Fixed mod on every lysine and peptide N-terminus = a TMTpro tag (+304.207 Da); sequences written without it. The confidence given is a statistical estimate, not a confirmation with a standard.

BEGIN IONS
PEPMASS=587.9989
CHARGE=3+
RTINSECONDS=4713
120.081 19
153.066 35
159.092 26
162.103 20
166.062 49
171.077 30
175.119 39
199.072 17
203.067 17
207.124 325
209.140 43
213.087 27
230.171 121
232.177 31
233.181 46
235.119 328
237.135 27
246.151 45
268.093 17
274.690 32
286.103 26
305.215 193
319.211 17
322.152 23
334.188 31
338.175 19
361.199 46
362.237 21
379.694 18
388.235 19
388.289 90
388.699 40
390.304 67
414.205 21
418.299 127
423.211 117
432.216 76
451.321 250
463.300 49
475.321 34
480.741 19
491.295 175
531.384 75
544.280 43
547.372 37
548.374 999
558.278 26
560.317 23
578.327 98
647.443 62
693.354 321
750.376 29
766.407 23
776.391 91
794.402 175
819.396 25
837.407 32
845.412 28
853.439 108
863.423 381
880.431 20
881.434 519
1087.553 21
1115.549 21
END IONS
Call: WSDTSPHVPK (99%)
Share of listed intensity explained: 74%; Cleavages seen: 8 of 9; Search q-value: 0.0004; Residues the ladder does not order: P6-H7
Fragment assignments: 159.092 imm W, 203.067 int(SD), 207.124 int(PH-28), 209.140 int(HV-28), 235.119 int(PH), 237.135 int(HV), 274.690 y2^2+, 305.215 whole tag, 322.152 int(SPH), 334.188 int(PHV), 451.321 y1, 463.300 a1, 491.295 b1, 548.374 y2, 558.278 b7^2+, 560.317 b2-18, 578.327 b2, 647.443 y3, 693.354 b3, 766.407 a4, 776.391 b4-18, 794.402 b4, 853.439 a5, 863.423 b5-18, 881.434 b5, 1087.553 a7, 1115.549 b7

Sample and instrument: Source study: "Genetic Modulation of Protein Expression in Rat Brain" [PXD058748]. Organism(s): Rattus norvegicus. Recorded for this sample: material: whole brain. Protease: trypsin. Instrument: Orbitrap Fusion (fragmentation by HCD).